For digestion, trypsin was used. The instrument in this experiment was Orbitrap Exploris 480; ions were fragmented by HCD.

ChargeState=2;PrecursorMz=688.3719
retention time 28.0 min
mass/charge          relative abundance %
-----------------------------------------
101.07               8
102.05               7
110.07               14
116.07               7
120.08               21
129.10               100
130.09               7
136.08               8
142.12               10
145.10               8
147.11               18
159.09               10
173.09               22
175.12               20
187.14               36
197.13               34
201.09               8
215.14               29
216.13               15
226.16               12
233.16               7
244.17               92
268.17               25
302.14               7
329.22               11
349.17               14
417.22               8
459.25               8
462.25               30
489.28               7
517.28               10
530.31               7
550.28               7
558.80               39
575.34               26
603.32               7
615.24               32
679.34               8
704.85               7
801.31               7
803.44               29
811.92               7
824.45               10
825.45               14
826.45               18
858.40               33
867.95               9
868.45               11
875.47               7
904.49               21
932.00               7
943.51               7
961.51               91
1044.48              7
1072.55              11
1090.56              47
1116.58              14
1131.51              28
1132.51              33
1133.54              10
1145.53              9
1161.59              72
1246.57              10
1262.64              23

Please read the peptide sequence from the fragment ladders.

For precursor m/z 688.3719 and charge 2+: neutral mass 1374.729 Da.

From the C-terminus, the y series, with water plus one proton (19.018) as its origin:
y1 175.12: +156.10 = R
y? 349.17: +174.05 = possibly A + C, or S + S (order not shown)
y? 462.25: +113.08 = L/I
y? 575.34: +113.09 = L/I
y? 803.44: +228.10 = possibly D + L/I, or E + V, or M + P, or N + N (order not shown)
y? 904.49: +101.05 = T
y? 961.51: +57.02 = G
y? 1090.56: +129.05 = E
y? 1161.59: +71.03 = A
y? 1262.64: +101.05 = T
Remainder from the last y ion to MH+: 113.10 = L/I

Partial sequence: LTAEGT[gap 228.10]LL[gap 174.05]R. Leu and Ile weigh the same, so both are written L.

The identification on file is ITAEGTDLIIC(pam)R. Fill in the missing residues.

- DL: calculated 228.111, observed 228.10
- C(pam): calculated 174.046, observed 174.05
The whole peptide comes to 1374.718 Da, against 1374.729 measured.

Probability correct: 90%
Fragment ions: 175.12 -> y1, 349.17 -> y2, 462.25 -> y3, 575.34 -> y4, 803.44 -> y6, 904.49 -> y7, 961.51 -> y8, 1090.56 -> y9, 1161.59 -> y10, 1262.64 -> y11, 215.14 -> b2, 1072.55 -> y9-H2O, 197.13 -> b2-H2O, 268.17 -> b3-H2O, 187.14 -> a2, 145.10 -> int(TA-CO), 173.09 -> int(TA), 201.09 -> int(AE), 302.14 -> int(TAE), 102.05 -> imm(E)